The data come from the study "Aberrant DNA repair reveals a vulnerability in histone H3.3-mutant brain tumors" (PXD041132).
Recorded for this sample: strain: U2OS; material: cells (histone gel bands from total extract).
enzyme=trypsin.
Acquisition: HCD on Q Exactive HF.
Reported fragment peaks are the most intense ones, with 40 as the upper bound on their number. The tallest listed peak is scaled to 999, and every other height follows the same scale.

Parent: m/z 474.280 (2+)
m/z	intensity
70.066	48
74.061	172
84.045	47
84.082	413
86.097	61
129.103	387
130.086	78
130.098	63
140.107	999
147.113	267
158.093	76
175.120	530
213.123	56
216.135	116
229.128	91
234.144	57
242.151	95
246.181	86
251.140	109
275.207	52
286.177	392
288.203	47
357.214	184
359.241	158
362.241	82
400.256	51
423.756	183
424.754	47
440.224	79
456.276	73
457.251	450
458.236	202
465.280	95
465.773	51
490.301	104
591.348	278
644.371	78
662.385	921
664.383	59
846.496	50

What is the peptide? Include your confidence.
TK[Propionyl]ATGASKK
ID confidence: 90%
Other contenders: -

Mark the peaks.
{"74.061": "a1+", "84.082": "Imm-K-NH3", "129.103": "y1-H2O+", "130.086": "y1-NH3+", "147.113": "y1+", "216.135": "int. SK", "275.207": "y2+", "286.177": "b2+", "357.214": "b3+", "362.241": "y3+", "423.756": "y8++", "465.280": "prec-H2O++", "490.301": "y5+", "591.348": "y6+", "644.371": "y7-H2O+", "662.385": "y7+"}

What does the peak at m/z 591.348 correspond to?
Ion y6+ is the peak at m/z 591.348: the last 6 residues (TGASKK), charge 1+.

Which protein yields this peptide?
Histone H1.1 (H1-1, Q02539), residues 130 to 138.

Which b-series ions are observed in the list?
b2 and b3.